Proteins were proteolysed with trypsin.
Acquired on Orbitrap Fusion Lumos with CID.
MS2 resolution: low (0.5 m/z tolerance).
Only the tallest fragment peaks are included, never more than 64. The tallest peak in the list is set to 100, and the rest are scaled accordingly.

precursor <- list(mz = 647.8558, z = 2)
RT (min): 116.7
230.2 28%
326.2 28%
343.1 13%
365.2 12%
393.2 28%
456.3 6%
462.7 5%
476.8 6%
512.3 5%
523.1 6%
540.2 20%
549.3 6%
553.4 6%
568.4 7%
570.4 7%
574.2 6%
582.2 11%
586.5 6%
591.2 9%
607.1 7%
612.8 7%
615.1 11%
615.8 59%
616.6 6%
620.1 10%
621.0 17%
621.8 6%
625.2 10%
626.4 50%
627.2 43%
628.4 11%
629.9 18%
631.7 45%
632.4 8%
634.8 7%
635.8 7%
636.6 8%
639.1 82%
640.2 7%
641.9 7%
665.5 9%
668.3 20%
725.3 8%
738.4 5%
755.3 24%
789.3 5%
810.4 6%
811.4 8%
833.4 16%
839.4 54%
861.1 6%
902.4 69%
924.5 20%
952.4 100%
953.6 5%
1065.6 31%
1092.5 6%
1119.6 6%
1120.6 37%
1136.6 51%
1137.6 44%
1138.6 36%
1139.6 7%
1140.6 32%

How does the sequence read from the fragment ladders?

In neutral form, the 2+ precursor at m/z 647.8558 has a mass of 1293.697 Da.

From the C-terminus, the y series, with water plus one proton (19.018) as its origin:
y ion 343.1: +324.1 = residues left unassigned
y ion 456.3: +113.2 = L/I
y ion 570.4: +114.1 = N
y ion 755.3: +184.9 = a gap (could be A + N, or G + Q, in either order)
y ion 902.4: +147.1 = F
Spacing between the final y ion and MH+: 392.3 = Y with the terminal +229.16

Starting from a proton (1.007), the b series reads from the N-terminus:
b1 393.2: +392.2 = Y with the terminal +229.16
b2 540.2: +147.0 = F
b3 668.3: +128.1 = Q
b4 725.3: +57.0 = G
b5 839.4: +114.1 = N
b6 952.4: +113.0 = L/I
b8 1120.6: +168.2 = a gap (could be A + P, in either order)
From the last b ion up to MH+ less water: 156.1 = R

Partial sequence: [TMT6plex]-YFQGNL{168.2}R. Mass does not tell L from I, so L stands for either.

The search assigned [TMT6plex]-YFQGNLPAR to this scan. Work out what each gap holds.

Gap 168.2 -> PA (168.090)
The peptide's calculated mass is 1293.703 Da.

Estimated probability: 99%
Assignments: 343.1 y3, 456.3 y4, 570.4 y5, 755.3 y7, 902.4 y8, 393.2 b1, 540.2 b2, 668.3 b3, 725.3 b4, 839.4 b5, 952.4 b6, 1120.6 b8, 326.2 y3-NH3, 738.4 y7-NH3, 365.2 a1, 512.3 a2, 811.4 a5, 924.5 a6, 1092.5 a8, 639.1 precursor-H2O^2, 953.6 b6 iso1